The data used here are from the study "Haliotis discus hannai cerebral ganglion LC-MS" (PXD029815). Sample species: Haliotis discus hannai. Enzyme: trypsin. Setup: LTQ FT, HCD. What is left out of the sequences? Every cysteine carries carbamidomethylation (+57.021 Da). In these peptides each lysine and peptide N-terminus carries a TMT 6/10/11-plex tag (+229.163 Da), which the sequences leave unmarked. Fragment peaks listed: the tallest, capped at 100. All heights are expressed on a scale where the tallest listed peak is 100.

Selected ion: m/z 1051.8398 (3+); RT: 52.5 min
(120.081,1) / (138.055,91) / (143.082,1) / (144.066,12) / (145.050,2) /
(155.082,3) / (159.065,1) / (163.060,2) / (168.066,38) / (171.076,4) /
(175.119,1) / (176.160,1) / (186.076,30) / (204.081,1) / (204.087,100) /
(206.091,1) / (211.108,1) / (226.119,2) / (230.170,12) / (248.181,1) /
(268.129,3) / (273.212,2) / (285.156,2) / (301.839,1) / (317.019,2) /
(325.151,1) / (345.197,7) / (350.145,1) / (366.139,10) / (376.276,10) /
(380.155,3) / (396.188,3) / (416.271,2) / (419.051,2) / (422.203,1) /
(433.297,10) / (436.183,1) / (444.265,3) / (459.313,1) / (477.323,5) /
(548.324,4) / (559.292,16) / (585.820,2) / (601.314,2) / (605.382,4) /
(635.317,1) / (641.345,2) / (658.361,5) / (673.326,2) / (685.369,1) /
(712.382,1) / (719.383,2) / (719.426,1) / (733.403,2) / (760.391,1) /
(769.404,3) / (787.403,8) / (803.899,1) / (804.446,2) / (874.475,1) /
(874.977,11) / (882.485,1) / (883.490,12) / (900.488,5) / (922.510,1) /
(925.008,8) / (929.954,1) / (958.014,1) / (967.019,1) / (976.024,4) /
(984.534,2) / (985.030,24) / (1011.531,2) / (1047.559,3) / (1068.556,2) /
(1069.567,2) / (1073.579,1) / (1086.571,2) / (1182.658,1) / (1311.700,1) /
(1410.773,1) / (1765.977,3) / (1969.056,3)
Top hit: DVDVELFNQTK with an N-glycan of about 1388 Da, composition not settled
Certainty: 0.90
What each peak is: ox HexNAc at 204.09; ox HexNAc fragment at 138.06; ox HexNAc-2H2O at 168.07; ox HexNAc-H2O at 186.08; Y1++ at 985.03; b3 at 559.29; ox HexNAc fragment at 144.07; whole tag at 230.17; Y0++ at 883.49; y1 at 376.28; ox HexHexNAc at 366.14; b5 at 787.40; b1 at 345.20; y2 at 477.32; b6 at 900.49; b4 at 658.36; y3 at 605.38; b2 at 444.27; Y1 at 1969.06; Y0 at 1765.98; b7 at 1047.56; Y2++ at 1086.57; a2 at 416.27; y4 at 719.43; imm F at 120.08; y2-H2O at 459.31